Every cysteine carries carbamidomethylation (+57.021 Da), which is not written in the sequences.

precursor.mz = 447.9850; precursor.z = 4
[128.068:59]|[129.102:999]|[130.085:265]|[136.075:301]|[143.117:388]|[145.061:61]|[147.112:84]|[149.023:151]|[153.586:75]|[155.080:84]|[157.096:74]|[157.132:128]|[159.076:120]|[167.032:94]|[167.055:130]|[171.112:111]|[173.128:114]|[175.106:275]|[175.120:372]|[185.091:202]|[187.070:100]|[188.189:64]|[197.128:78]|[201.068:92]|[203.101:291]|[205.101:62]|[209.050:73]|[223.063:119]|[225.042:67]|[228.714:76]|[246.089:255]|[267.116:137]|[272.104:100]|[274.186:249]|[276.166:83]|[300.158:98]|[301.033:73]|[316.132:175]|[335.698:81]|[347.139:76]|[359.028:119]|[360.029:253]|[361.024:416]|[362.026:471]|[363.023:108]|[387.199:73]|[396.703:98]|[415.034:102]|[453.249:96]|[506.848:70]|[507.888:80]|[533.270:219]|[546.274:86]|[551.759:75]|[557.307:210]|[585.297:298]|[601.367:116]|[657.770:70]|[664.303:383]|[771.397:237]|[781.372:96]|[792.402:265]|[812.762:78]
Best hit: AVREELDALKMEQTR, very strong
Molecular formula: C74H129N23O26S; Monoisotopic mass: 1787.9200 Da; Cleavages seen: 9 of 14; Protein match: DNA repair protein RecN (recN, A0A0K2GA97); Species: Nitrospira moscoviensis; Neutral mass: 1787.911 Da; Order not shown by the fragments: A1-V2, R3-E5, D7-A8, E12-Q13
What each peak is:
a2	143.117
b2	171.112
y1	175.120
y2	276.166
y3-NH3	387.199
y6^2+	396.703
y7^2+	453.249
y4	533.270
y9^2+	546.274
b5	585.297
y5	664.303
y6	792.402

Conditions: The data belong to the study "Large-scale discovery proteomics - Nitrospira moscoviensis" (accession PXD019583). organism=Nitrospira moscoviensis. The sample: run type: fraction series; strain: M-1; genome: NZ_CP011801.1; material: cells; medium: NOB mineral salts medium with nitrite; setting: membrane bioreactor, steady state; extract: soluble protein fraction, high pH reversed-phase fractionated; fraction: high pH fraction 3. The peptides result from digestion with trypsin. The instrument used was Q Exactive.